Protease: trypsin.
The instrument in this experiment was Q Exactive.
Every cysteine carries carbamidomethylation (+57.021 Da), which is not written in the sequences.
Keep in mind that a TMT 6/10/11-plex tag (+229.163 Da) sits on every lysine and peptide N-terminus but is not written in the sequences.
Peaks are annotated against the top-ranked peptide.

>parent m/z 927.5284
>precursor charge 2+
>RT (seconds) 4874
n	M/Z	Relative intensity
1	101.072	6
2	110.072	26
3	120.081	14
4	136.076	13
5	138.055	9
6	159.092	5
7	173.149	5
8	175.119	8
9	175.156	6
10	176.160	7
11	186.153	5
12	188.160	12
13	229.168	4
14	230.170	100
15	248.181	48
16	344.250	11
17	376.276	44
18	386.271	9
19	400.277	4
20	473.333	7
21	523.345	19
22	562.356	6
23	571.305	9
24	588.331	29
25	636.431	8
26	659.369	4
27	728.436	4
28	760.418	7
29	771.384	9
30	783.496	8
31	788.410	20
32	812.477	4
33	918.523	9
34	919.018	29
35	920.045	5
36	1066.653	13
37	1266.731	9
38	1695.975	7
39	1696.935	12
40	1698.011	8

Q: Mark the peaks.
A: 376.276 y_1 +K; 523.345 y_2 +F; 636.431 y_3 +L; 783.496 y_4 +F; 1066.653 y_7 +PSV; 1266.731 y_9 +AE; 386.271 b_1 +R; 588.331 b_3 +SD; 659.369 b_4 +A; 788.410 b_5 +E; 571.305 b_3-NH3; 771.384 b_5-NH3; 760.418 a_5; 918.523 precursor-H2O++; 919.018 precursor-NH3++; 120.081 imm F; 230.170 whole tag

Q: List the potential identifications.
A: RSDAEPSVFLFK
Probability: 0.99

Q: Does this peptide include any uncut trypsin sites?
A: 1 missed, following R1.

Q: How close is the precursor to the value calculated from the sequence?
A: The m/z should be 927.5299 in theory, so the error is -1.6 ppm.